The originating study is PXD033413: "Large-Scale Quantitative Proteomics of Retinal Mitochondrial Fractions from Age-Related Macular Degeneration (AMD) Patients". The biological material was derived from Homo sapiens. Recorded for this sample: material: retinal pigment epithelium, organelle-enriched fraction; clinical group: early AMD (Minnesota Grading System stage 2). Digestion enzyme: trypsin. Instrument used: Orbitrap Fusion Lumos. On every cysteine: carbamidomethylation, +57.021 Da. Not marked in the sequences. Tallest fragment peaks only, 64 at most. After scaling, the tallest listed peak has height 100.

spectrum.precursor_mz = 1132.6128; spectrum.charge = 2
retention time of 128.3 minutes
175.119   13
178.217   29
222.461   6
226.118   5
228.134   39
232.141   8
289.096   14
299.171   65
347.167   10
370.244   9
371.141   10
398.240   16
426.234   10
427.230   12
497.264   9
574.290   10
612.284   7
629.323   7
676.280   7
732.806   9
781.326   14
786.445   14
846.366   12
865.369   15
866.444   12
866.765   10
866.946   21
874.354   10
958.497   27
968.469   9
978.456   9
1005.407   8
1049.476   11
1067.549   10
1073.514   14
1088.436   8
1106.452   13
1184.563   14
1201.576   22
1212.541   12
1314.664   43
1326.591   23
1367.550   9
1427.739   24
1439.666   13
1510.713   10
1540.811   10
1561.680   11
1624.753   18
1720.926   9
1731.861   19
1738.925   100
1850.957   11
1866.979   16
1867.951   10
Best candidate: VQAVQPTLILQDGDVINLGDR, confident
Elemental formula: C98H166N28O33
Monoisotopic mass: 2263.2172 Da
Precursor error: -2.7 ppm
Share of listed intensity explained: 54%
Backbone bonds with an ion: 14 of 20
Taxon: Homo sapiens
Precursor neutral mass: 2263.211 Da
Ion assignments: 175.119 = y1; 226.118 = internal QP; 228.134 = b2; 299.171 = b3; 347.167 = y3; 370.244 = a4; 398.240 = b4; 426.234 = internal VQPT; 427.230 = internal QAVQ; 574.290 = y5; 786.445 = y7; 958.497 = y9; 1073.514 = y10; 1184.563 = y11-17; 1201.576 = y11; 1314.664 = y12; 1427.739 = y13; 1540.811 = y14; 1720.926 = y16-18; 1738.925 = y16; 1866.979 = y17